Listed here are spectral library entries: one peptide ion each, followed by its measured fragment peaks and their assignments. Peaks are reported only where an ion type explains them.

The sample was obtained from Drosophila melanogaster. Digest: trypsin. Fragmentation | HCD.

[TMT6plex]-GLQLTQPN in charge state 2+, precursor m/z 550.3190
* 101.071 -> 9 imm Q
* 133.061 -> 18 y1
* 197.129 -> 5 internal LT-H2O
* 212.103 -> 4 y2-H2O
* 213.087 -> 29 y2-NH3
* 215.139 -> 2 internal LT
* 230.114 -> 75 y2
* 230.170 -> 38 intact tag
* 242.150 -> 3 internal LQ
* 259.197 -> 6 a1
* 287.191 -> 28 b1
* 340.161 -> 2 y3-H2O
* 372.280 -> 25 a2
* 400.275 -> 47 b2
* 500.340 -> 25 a3
* 511.308 -> 3 b3-NH3
* 528.335 -> 100 b3
* 613.424 -> 17 a4
* 624.392 -> 2 b4-NH3
* 641.419 -> 20 b4
* 714.472 -> 5 a5
* 724.457 -> 11 b5-H2O
* 742.467 -> 8 b5
Match confidence: 0.99

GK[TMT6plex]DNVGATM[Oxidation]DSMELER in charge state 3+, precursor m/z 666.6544
* 112.087 -> 12 imm R-NH3
* 158.093 -> 15 y1-NH3
* 175.119 -> 93 y1
* 230.171 -> 53 intact tag
* 256.656 -> 8 b3-H2O++
* 287.135 -> 16 y2-NH3
* 304.162 -> 11 y2
* 314.169 -> 17 b4-NH3++
* 322.683 -> 10 b4++
* 363.704 -> 8 b5-NH3++
* 392.215 -> 19 b6-NH3++
* 400.219 -> 8 y3-NH3
* 415.288 -> 16 b2
* 417.246 -> 31 y3
* 512.306 -> 12 b3-H2O
* 530.315 -> 40 b3
* 546.289 -> 24 y4
* 616.361 -> 8 a4
* 627.334 -> 11 b4-NH3
* 644.358 -> 46 b4
* 677.331 -> 30 y5
* 715.432 -> 19 a5
* 743.428 -> 14 b5
* 746.352 -> 8 y6-H2O
* 764.362 -> 100 y6
* 800.451 -> 22 b6
* 843.493 -> 11 a7
* 871.487 -> 13 b7
* 879.390 -> 80 y7
* 962.428 -> 57 y8-CH4SO
* 1026.426 -> 13 y8
* 1063.475 -> 47 y9-CH4SO
* 1134.517 -> 17 y10-CH4SO
* 1191.535 -> 31 y11-CH4SO
* 1255.526 -> 7 y11
Match confidence: 0.99

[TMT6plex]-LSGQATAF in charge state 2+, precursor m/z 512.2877
* 101.072 -> 9 imm Q
* 120.081 -> 81 imm F
* 145.097 -> 12 internal AT-CO
* 155.082 -> 17 internal AT-H2O
* 166.086 -> 60 y1
* 173.092 -> 7 internal AT
* 230.170 -> 53 intact tag
* 237.123 -> 8 y2
* 315.260 -> 19 a1
* 343.254 -> 38 b1
* 402.291 -> 8 a2
* 412.276 -> 8 b2-H2O
* 430.286 -> 36 b2
* 459.313 -> 9 a3
* 469.298 -> 10 b3-H2O
* 487.308 -> 77 b3
* 587.372 -> 57 a4
* 597.357 -> 4 b4-H2O
* 598.341 -> 4 b4-NH3
* 615.367 -> 100 b4
* 658.409 -> 12 a5
* 686.404 -> 22 b5
* 759.457 -> 6 a6
* 769.443 -> 16 b6-H2O
* 787.451 -> 4 b6
Match confidence: 0.99

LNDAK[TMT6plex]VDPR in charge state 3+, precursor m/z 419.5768
* 112.087 -> 3 imm R-NH3
* 157.109 -> 1 y1-H2O
* 158.093 -> 5 y1-NH3
* 175.119 -> 36 y1
* 200.140 -> 3 a2
* 230.170 -> 32 intact tag
* 254.162 -> 4 y2-H2O
* 255.146 -> 9 y2-NH3
* 272.172 -> 100 y2
* 426.762 -> 3 b6-H2O++
* 429.303 -> 2 internal AK[TMT6plex]
* 435.767 -> 2 b6++
* 457.334 -> 1 internal K[TMT6plex]V
* 486.270 -> 2 y4
* 493.280 -> 2 b7++
* 572.326 -> 52 y8++
* 771.458 -> 3 b5
Match confidence: 0.95